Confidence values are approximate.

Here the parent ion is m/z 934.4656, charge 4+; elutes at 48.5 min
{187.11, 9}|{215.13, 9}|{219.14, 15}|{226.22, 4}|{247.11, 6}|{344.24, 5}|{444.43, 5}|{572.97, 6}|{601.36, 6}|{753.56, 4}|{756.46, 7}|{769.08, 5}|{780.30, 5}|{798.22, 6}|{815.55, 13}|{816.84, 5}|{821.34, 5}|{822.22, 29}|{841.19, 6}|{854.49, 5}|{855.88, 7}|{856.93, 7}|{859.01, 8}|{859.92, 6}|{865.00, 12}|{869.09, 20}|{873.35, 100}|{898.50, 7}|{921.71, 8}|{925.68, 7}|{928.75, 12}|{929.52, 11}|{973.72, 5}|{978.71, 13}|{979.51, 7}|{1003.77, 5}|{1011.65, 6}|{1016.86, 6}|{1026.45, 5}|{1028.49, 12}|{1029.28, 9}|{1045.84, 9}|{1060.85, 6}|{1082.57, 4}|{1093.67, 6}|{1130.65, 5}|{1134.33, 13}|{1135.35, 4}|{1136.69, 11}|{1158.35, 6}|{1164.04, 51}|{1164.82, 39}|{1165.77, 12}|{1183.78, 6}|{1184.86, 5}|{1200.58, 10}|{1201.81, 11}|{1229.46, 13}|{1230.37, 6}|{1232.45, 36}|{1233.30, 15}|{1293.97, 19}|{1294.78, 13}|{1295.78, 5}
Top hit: M(+15.99)VPQESQAQEQPVFDYLVANVGKKPGM(+15.99)PADTTVK, 0.90
Formula: C163H260N42O54S2
Calculated monoisotopic mass: 3733.8331 Da
Error: +0.0 ppm
Intensity explained: 29%
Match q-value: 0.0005
From protein: Pyruvate:ferredoxin oxidoreductase (Ccel_0016, B8I3S7)
Location: 771-804
Observed mass: 3733.833 Da
Annotation:
- 219.14: a2
- 247.11: b2
- 344.24: b3
- 601.36: b5
- 815.55: y16 2+
- 822.22: y23 3+
- 865.00: y17 2+
- 921.71: y18 2+
- 1045.84: y29 3+
- 1060.85: y20 2+
- 1134.33: y21 2+
- 1164.04: b32 3+ or y32 3+
- 1183.78: y22 2+
- 1232.45: y23 2+

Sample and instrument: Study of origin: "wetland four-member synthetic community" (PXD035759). The sample: organism: Ruminiclostridium cellulolyticum + Desulfovibrio vulgaris + Methanospirillum hungatei + Methanosaeta concilii; strain: H10 + Hildenborough + JF-1 + GP6; material: cells (quad-culture cell pellet); medium: modified VM medium with 10 g/L cellulose. Proteins were digested with trypsin. Run on LTQ Orbitrap Elite, fragmented with HCD. Fragment masses are of low resolution, good to about 0.5 m/z.